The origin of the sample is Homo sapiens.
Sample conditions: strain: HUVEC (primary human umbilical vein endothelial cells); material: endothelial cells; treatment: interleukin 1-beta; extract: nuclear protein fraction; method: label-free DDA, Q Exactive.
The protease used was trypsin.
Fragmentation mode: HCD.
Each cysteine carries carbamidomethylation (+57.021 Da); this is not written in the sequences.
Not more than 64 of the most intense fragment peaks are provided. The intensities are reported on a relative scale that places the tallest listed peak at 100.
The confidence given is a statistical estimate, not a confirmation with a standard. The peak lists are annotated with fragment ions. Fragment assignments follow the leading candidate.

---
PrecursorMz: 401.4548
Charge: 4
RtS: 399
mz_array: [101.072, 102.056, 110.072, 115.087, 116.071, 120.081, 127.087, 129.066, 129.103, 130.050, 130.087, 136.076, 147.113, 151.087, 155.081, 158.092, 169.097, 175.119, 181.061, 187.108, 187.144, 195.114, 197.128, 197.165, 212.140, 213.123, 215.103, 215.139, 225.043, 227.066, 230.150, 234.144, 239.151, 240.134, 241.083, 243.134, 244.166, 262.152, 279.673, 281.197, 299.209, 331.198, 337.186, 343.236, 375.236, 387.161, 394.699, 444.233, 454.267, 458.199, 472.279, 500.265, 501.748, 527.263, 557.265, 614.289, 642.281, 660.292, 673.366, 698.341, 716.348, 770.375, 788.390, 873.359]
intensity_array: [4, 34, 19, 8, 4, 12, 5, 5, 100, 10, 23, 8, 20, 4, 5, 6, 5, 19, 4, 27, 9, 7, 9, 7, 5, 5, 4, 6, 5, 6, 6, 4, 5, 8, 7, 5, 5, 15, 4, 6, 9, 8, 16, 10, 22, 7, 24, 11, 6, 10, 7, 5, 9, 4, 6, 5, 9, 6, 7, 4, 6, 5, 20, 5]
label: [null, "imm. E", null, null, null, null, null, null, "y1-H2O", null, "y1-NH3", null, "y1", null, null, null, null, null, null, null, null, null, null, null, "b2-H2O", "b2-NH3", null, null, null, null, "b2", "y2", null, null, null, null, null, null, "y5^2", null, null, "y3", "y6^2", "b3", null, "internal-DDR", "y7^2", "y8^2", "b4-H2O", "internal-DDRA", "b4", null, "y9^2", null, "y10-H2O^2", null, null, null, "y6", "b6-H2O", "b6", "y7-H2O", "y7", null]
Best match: KTLEEDVDDRAPSK
Posterior probability: 99%
Not ruled out: nothing close
Modifications: none
Precursor error: +0.3 ppm
Protein match: Nucleolar GTP-binding protein 2 (GNL2, Q13823)
Precursor neutral mass: 1601.790 Da